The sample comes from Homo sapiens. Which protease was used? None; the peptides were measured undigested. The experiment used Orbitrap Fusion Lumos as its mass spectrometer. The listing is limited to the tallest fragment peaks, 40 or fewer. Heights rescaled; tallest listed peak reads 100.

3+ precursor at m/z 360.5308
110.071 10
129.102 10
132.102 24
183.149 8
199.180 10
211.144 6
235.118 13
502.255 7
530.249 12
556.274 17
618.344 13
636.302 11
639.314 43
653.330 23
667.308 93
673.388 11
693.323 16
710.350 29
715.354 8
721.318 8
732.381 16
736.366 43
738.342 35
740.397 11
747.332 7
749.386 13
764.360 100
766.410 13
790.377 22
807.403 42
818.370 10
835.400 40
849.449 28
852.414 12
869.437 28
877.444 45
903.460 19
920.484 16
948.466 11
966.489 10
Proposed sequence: LPHNRMQAL
Estimated probability: 99%
Mods: none; Chemical formula: C46H78N16O12S; Theoretical neutral mass: 1078.5706 Da; Explained intensity: 39%; Backbone bonds with an ion: 7 of 8; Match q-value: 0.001; Source protein: E3 ubiquitin-protein ligase RNF31 (RNF31, Q96EP0); Neutral mass: 1078.571 Da; Order taken from the database: N4-R5
Peak annotations: imm H (110.071) | y1 (132.102) | a2 (183.149) | b2 (211.144) | int NRMQ (530.249) | b5 (618.344) | int PHNRM (636.302) | y6-NH3 (715.354) | y6 (732.381) | b6 (749.386) | int PHNRMQ (764.360) | a7 (849.449) | y7-NH3 (852.414) | y7 (869.437) | b7 (877.444) | y8 (966.489)